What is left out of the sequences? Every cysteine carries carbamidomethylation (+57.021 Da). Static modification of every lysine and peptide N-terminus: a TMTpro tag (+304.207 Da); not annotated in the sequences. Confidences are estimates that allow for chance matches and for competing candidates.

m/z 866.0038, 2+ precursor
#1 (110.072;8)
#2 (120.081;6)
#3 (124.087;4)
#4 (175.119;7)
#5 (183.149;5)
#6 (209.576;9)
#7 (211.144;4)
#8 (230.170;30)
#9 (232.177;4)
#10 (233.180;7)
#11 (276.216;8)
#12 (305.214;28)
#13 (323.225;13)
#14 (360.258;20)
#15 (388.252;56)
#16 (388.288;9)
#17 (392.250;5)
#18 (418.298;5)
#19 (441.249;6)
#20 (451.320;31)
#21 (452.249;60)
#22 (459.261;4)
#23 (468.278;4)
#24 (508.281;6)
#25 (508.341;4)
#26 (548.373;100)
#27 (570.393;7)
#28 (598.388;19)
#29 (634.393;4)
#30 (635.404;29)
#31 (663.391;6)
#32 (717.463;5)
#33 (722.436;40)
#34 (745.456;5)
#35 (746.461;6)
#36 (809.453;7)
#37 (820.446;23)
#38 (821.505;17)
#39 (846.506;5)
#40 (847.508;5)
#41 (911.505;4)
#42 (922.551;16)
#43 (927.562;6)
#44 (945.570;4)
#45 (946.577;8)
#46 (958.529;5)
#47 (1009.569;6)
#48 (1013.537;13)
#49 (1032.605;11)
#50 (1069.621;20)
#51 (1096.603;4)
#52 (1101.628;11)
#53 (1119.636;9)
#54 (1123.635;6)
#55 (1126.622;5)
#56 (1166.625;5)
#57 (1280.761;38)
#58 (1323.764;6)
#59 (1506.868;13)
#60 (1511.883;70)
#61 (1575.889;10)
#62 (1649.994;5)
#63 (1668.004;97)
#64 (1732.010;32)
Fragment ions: {"451.320": "y1", "548.373": "y2", "635.404": "y3", "722.436": "y4", "821.505": "y5", "922.551": "y6", "1069.621": "y7", "452.249": "b1", "809.453": "b4", "1009.569": "b6", "1096.603": "b7", "598.388": "b3-CH4SO", "745.456": "b4-CH4SO", "846.506": "b5-CH4SO", "945.570": "b6-CH4SO", "1032.605": "b7-CH4SO", "1119.636": "b8-CH4SO", "634.393": "a3", "459.261": "internal PIFT", "120.081": "Imm-F", "305.214": "intact tag"}
Putative peptide: M[+15.9949]PIFTVSSPK [almost certain, 99%]
Modifications: oxidation on M1; Calculated monoisotopic mass: 1729.9934 Da; Precursor error: -0.2 ppm; Intensity explained: 42%; Backbone bonds with an ion: 8 of 9; Observed mass: 1729.993 Da

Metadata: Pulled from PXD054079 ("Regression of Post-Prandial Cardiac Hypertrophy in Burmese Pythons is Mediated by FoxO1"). This one is from Python bivittatus. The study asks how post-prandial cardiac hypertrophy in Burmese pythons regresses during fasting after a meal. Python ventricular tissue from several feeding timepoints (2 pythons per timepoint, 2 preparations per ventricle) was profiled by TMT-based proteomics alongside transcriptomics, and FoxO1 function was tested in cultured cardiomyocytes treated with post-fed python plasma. Conditions of this sample: material: heart ventricle tissue; mixed: pooled feeding timepoints (TMT multiplex). Enzyme: trypsin. Mass spectrometer: Q Exactive HF-X. Processing: isotope clusters collapsed and converted to charge 1; other peaks left as measured.